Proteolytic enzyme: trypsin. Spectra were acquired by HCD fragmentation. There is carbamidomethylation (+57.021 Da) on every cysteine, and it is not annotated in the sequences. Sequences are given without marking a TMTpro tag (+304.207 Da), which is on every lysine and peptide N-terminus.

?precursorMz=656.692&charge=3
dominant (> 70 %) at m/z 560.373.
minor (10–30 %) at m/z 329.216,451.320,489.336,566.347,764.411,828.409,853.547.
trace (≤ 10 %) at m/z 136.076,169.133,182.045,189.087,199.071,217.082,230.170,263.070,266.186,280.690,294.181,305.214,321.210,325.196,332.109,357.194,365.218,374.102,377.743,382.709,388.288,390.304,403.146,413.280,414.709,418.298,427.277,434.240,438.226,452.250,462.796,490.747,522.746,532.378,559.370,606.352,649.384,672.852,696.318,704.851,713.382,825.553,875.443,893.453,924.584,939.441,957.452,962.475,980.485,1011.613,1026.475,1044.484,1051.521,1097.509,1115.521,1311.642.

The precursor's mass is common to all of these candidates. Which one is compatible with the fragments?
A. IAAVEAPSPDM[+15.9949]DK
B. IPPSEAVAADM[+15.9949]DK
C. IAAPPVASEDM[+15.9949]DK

C fits best. Compare the matched b and y ions: 10 for A, 7 for B and 18 for C.

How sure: confident, 99%
Fragment matches: 451.320 is y1, 566.347 is y2, 713.382 is y3, 357.194 is y3++, 828.409 is y4, 414.709 is y4++, 957.452 is y5, 1044.484 is y6, 522.746 is y6++, 1115.521 is y7, 1311.642 is y9, 704.851 is y10++, 418.298 is b1, 489.336 is b2, 560.373 is b3, 853.547 is b6, 924.584 is b7, 1011.613 is b8, 649.384 is y3-CH4SO, 325.196 is y3-CH4SO++, 764.411 is y4-CH4SO, 382.709 is y4-CH4SO++, 893.453 is y5-CH4SO, 939.441 is y5-H2O, 980.485 is y6-CH4SO, 1026.475 is y6-H2O, 490.747 is y6-CH4SO++, 1051.521 is y7-CH4SO, 1097.509 is y7-H2O, 672.852 is y10-CH4SO++, 390.304 is a1, 532.378 is a3, 825.553 is a6, 189.087 is internal SE-CO, 199.071 is internal SE-H2O, 217.082 is internal SE, 263.070 is internal DM[+15.9949], 294.181 is internal PPV, 332.109 is internal SED, 365.218 is internal APPV, 403.146 is internal ASED, 452.250 is internal PPVAS, 305.214 is cleaved tag